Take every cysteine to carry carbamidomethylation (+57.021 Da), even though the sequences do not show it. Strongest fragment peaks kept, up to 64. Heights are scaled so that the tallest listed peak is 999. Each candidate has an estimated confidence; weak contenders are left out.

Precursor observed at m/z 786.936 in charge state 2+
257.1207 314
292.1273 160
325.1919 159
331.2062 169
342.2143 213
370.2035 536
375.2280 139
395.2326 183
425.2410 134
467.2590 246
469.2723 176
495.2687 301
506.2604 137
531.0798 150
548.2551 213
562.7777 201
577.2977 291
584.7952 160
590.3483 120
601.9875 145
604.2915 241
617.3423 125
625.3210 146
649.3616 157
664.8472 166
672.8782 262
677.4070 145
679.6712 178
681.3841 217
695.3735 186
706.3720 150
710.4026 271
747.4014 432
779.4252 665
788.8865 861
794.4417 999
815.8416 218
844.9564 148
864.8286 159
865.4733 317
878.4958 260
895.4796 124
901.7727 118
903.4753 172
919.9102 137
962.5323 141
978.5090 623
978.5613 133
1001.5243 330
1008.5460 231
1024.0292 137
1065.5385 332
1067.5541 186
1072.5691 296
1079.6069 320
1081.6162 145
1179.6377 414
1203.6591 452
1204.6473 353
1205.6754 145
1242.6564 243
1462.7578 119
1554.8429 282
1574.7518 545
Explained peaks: b8+ at 794.4417; y6+ at 779.4252; b4+ at 370.2035; y10+ at 1203.6591; b10+ at 1079.6069; b9+ at 865.4733; b3+ at 257.1207; AK(hib)YQ internal at 577.2977; PEVVAK(hib) internal at 710.4026; y7+ at 878.4958; b5+ at 467.2590; b11+ at 1242.6564; a4+ at 342.2143; b7+ at 695.3735; K(hib)YQ internal at 506.2604
Leading candidate: GQALPEVVAK(hib)YQAL
Conf.: 90%
Mods: hydroxyisobutyrylation on K10
Share of listed intensity explained: 33%
Bond coverage: 8 of 13
Neutral mass: 1571.857 Da
Specificity: one end was not made by the enzyme

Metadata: Organism(s): Mus musculus. Enzymatic digestion was performed using trypsin. Spectra were acquired on timsTOF Pro. The peak lists were processed by MaxQuant, which moves fragments of known charge to their 1+ m/z.